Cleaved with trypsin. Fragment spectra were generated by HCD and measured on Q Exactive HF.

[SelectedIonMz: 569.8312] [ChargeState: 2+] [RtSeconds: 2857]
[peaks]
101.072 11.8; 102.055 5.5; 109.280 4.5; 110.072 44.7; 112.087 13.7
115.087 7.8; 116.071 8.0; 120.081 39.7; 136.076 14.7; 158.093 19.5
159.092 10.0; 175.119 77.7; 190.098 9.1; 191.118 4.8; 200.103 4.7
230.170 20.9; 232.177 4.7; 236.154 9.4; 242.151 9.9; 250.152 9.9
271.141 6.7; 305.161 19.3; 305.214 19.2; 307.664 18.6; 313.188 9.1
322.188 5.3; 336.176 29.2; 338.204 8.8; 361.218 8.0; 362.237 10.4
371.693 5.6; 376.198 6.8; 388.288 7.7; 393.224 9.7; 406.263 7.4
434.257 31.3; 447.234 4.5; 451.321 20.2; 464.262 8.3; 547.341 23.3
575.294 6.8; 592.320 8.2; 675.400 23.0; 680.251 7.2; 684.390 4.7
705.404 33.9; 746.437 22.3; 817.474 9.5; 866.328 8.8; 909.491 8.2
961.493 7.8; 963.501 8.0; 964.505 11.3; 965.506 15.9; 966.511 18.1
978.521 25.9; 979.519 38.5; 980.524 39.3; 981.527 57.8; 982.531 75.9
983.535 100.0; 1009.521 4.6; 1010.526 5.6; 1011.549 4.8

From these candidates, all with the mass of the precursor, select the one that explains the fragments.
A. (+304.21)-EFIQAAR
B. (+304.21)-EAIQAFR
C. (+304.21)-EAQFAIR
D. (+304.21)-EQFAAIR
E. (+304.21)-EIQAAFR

Answer: E, (+304.21)-EIQAAFR. Matched fragment ions of the b and y series: 3 for A, 7 for B, 3 for C, 3 for D and 11 for E.

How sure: confident, 99%
Ions assigned: 175.12 is y1 | 322.19 is y2 | 393.22 is y3 | 464.26 is y4 | 592.32 is y5 | 705.40 is y6 | 434.26 is b1 | 547.34 is b2 | 675.40 is b3 | 746.44 is b4 | 817.47 is b5 | 158.09 is y1-NH3 | 305.16 is y2-NH3 | 376.20 is y3-NH3 | 447.23 is y4-NH3 | 575.29 is y5-NH3 | 406.26 is a1 | 271.14 is internal QAA | 313.19 is internal IQA | 101.07 is Imm-Q | 102.06 is Imm-E | 112.09 is Imm-R-NH3 | 120.08 is Imm-F | 305.21 is whole tag